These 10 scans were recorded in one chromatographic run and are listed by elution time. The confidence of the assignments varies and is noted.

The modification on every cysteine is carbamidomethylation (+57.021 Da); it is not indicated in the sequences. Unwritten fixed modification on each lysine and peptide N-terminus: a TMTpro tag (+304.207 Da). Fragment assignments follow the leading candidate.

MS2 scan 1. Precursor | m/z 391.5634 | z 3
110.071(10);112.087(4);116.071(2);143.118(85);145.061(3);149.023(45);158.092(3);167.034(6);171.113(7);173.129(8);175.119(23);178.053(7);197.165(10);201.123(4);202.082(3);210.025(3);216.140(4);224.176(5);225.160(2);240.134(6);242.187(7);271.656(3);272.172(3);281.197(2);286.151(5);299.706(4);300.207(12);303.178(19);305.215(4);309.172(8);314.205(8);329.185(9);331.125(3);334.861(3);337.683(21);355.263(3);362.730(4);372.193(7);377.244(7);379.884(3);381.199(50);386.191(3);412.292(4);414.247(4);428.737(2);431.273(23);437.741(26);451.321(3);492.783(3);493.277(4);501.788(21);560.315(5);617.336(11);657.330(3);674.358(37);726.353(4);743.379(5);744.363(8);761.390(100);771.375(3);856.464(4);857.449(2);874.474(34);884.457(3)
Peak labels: no ion series assigned
Proposed sequence: not identified

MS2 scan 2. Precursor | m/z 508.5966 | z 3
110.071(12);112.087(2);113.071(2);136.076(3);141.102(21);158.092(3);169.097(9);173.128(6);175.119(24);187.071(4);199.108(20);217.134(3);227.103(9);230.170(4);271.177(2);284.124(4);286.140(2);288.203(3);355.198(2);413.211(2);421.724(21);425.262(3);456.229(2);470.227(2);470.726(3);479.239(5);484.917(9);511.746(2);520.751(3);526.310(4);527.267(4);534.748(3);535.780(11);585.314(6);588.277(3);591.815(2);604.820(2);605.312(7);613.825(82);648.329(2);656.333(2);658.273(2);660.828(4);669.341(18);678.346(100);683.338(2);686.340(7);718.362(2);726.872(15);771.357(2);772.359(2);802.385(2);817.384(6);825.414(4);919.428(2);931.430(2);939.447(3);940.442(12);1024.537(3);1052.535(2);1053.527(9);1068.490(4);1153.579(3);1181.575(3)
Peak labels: no ion series assigned
Proposed sequence: unidentified

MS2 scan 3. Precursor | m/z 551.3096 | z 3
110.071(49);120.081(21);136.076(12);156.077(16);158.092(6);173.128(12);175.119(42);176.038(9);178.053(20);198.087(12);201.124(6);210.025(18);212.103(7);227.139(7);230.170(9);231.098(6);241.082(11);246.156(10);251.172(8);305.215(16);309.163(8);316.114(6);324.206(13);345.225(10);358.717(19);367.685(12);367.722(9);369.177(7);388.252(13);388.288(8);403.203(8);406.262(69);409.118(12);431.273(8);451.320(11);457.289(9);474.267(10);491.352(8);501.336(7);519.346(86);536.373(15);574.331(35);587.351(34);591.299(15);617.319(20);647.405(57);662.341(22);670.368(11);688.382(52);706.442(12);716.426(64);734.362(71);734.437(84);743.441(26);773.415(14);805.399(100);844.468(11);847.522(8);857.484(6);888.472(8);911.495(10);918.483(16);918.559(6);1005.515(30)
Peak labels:
  175.119 y1 +R
  805.399 y7
  403.203 y7++
  918.483 y8 +L
  1005.515 y9 +S
  406.262 b1 +T
  519.346 b2 +I
  647.405 b3 +Q
  734.437 b4 +S
  847.522 b5 +L
  158.092 y1-NH3
  501.336 b2-H2O
  716.426 b4-H2O
  491.352 a2
  706.442 a4
  173.128 int(SL-CO)
  201.124 int(SL)
  305.215 tag ion
Proposed sequence: TIQSLGNLVCSR
Est. probability: 90%
Other possibilities: n/a
Matched intensity: 46%; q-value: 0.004

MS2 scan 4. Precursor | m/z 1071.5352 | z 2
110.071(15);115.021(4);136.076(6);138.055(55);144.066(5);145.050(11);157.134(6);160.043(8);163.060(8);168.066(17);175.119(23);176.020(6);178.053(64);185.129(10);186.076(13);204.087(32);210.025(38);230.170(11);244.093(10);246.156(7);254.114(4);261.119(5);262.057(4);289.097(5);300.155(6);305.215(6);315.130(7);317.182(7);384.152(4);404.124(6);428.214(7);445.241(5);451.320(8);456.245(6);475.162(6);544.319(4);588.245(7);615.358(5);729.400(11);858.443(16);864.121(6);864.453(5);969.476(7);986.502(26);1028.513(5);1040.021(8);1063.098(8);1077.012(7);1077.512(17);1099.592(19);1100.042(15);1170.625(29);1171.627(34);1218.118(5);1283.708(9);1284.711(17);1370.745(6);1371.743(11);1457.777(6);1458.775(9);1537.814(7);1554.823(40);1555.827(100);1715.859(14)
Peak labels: no ion series assigned
Proposed sequence: unidentified

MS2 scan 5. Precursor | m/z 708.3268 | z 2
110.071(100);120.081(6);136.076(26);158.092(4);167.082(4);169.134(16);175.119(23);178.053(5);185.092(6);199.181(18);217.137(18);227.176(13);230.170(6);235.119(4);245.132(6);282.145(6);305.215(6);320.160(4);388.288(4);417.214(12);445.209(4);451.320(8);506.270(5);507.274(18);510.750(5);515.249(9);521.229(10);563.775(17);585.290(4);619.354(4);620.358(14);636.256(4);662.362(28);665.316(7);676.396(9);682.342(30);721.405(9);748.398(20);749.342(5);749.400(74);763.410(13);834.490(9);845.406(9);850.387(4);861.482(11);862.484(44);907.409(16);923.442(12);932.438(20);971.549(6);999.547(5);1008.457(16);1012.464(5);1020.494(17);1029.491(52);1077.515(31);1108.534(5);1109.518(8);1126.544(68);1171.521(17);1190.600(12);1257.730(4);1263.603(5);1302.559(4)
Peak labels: no ion series assigned
Proposed sequence: no confident match

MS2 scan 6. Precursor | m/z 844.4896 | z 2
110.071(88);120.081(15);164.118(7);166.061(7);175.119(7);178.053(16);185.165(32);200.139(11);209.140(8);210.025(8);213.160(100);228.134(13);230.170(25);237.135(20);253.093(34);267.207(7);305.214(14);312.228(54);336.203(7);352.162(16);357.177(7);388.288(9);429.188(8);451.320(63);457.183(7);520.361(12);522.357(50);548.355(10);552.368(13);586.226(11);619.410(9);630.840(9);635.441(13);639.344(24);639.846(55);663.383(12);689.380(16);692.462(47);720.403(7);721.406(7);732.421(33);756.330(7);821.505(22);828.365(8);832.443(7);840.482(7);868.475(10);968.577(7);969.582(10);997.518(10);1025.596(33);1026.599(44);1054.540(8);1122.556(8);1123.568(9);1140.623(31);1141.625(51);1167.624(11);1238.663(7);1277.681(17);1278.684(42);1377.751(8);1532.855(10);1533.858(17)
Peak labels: no ion series assigned
Proposed sequence: no peptide assigned

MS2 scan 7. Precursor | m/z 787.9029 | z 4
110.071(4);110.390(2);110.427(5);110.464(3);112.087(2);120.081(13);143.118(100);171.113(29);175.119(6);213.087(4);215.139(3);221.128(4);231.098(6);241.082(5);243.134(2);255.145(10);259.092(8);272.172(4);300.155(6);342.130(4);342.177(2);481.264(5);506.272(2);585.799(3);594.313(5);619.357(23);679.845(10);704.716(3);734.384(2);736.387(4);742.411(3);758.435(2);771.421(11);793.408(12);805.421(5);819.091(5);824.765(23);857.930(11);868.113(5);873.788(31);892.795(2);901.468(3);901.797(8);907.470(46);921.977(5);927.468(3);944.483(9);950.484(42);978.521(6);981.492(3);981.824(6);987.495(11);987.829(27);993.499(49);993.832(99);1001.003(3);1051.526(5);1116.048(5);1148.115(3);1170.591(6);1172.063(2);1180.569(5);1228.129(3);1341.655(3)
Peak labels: no ion series assigned
Proposed sequence: no reliable match

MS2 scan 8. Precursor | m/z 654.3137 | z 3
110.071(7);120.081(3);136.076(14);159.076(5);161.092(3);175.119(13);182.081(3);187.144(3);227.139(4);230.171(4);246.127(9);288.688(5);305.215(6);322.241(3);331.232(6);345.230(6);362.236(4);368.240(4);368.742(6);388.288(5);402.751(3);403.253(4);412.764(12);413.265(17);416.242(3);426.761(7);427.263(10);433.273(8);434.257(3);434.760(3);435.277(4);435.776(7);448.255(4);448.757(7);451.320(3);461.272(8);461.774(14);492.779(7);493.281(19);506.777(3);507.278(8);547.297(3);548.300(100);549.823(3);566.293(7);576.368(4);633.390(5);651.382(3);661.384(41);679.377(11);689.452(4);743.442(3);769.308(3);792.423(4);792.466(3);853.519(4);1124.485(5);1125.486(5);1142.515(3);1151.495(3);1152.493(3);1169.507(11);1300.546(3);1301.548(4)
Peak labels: no ion series assigned
Proposed sequence: no reliable match

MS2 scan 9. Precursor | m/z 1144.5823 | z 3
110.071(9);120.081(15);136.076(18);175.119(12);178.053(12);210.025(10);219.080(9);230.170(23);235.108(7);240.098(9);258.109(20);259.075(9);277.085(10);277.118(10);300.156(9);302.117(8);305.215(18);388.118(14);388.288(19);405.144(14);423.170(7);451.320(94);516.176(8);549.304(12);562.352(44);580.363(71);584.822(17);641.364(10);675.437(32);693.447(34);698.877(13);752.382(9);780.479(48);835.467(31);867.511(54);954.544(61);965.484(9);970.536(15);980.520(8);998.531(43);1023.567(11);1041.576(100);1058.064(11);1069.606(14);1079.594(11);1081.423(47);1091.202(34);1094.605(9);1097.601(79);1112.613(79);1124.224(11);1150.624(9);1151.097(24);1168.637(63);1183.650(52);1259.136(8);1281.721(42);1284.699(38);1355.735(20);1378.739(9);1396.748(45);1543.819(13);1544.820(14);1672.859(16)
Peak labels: no ion series assigned
Proposed sequence: not identified

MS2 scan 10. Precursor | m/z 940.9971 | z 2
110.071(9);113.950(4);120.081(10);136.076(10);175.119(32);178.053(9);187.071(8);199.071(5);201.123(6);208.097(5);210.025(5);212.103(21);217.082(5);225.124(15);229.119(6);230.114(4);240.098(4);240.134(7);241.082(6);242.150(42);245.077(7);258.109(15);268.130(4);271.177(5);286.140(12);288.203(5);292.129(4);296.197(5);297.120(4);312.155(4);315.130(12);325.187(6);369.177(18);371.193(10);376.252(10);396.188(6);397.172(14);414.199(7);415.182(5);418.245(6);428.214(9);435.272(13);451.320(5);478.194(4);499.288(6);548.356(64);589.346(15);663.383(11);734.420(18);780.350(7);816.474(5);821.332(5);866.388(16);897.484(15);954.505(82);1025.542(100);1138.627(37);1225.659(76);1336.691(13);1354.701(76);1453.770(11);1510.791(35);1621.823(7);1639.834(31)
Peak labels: no ion series assigned
Proposed sequence: no reliable match

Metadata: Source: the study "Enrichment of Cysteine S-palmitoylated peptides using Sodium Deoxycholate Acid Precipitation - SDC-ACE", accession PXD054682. The study covers Acyrthosiphon pisum and Mus musculus. Sample details: material: tissue membrane protein fraction (pooled TMT mix of six tissues); tmt channels: kidney, heart, brain, liver, brown adipose tissue, white adipose tissue (2 replicates each), tissue mixture; extract: SDC-ACE enriched de-palmitoylated peptides; method: TMTpro labelling, high pH RP fractionation, Orbitrap Exploris 480, HCD; fraction: high pH fraction 04. Digestion protease: trypsin. Precursor fragmentation: HCD.